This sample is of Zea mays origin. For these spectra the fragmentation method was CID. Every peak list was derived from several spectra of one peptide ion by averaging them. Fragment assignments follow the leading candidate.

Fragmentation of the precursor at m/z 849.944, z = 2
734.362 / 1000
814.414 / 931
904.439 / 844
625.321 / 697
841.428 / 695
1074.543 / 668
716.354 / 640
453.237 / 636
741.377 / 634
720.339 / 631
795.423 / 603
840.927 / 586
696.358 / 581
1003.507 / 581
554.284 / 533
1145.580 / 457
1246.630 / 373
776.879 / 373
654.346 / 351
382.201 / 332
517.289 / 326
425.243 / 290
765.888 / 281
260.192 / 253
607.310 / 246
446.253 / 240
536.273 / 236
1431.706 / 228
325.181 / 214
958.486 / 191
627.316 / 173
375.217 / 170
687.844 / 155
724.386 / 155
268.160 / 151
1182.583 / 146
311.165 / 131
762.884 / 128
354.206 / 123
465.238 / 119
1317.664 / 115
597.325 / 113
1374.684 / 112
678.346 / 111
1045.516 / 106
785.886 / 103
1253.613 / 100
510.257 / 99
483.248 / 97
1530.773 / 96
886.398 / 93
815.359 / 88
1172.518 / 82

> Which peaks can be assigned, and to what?
m/z 260.192: y2
m/z 268.160: b3
m/z 311.165: int. PVGG
m/z 325.181: b4
m/z 354.206: a5
m/z 375.217: y3
m/z 382.201: b5
m/z 425.243: a6
m/z 446.253: y4
m/z 453.237: b6
m/z 483.248: int. PVGGAT
m/z 517.289: y5
m/z 536.273: b7-H2O
m/z 554.284: b7
m/z 597.325: a8
m/z 607.310: b8-H2O
m/z 625.321: b8
m/z 627.316: b14++
m/z 654.346: y6
m/z 678.346: b9-H2O
m/z 687.844: y14++
m/z 696.358: b9
m/z 716.354: y15++
m/z 720.339: b16++
m/z 741.377: y7
m/z 765.888: y16++
m/z 776.879: b17++
m/z 795.423: b10
m/z 814.414: y17++
m/z 840.927: precursor-H2O++
m/z 841.428: precursor-NH3++
m/z 904.439: y8
m/z 958.486: b11
m/z 1003.507: y9
m/z 1045.516: b12
m/z 1074.543: y10
m/z 1145.580: y11
m/z 1182.583: b13
m/z 1246.630: y12
m/z 1253.613: b14
m/z 1317.664: y13
m/z 1374.684: y14
m/z 1431.706: y15
m/z 1530.773: y16

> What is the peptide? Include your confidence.
APVGGATAAVYSHAADLK
How sure: 99%